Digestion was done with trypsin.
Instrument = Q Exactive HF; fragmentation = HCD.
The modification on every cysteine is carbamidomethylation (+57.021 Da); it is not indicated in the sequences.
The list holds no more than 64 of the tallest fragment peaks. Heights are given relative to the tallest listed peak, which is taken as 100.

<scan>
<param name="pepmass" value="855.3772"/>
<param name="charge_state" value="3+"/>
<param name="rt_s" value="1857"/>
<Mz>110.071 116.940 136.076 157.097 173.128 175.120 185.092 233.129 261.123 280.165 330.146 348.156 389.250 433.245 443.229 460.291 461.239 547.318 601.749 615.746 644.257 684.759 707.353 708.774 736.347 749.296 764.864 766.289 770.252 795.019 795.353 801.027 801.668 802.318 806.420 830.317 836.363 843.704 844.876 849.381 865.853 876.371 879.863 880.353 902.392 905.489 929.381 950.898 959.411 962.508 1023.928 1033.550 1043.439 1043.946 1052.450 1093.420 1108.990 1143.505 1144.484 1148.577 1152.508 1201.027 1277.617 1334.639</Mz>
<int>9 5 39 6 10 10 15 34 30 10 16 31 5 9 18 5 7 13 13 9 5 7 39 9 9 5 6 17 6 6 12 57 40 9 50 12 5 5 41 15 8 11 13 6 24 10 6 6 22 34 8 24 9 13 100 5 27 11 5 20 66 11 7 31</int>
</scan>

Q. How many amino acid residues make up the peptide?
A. 24 residues long.

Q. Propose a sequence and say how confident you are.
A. YPSIGENN[Deamidated]CGHGEDAGVVCSATIR
Estimated probability: 98%

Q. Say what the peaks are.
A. {"175.120": "y1", "389.250": "y3", "460.291": "y4", "547.318": "y5", "707.353": "y6", "806.420": "y7", "905.489": "y8", "962.508": "y9", "1033.550": "y10", "1148.577": "y11", "1277.617": "y12", "1334.639": "y13", "736.347": "y14²⁺", "764.864": "y15²⁺", "844.876": "y16²⁺", "902.392": "y17²⁺", "959.411": "y18²⁺", "1023.928": "y19²⁺", "1052.450": "y20²⁺", "1108.990": "y21²⁺", "1152.508": "y22²⁺", "1201.027": "y23²⁺", "801.027": "y23³⁺", "261.123": "b2", "348.156": "b3", "461.239": "b4", "876.371": "b8", "1093.420": "b10", "615.746": "b11²⁺", "644.257": "b12²⁺", "708.774": "b13²⁺", "766.289": "b14²⁺", "830.317": "b16²⁺", "879.863": "b17²⁺", "929.381": "b18²⁺", "836.363": "y16-NH3²⁺", "950.898": "y18-NH3²⁺", "1043.439": "y20-H2O²⁺", "1043.946": "y20-NH3²⁺", "1143.505": "y22-H2O²⁺", "330.146": "b3-H2O", "443.229": "b4-H2O", "233.129": "a2", "433.245": "a4", "849.381": "precursor-H2O³⁺", "157.097": "internal GV", "185.092": "internal PS", "110.071": "H immonium", "136.076": "Y immonium"}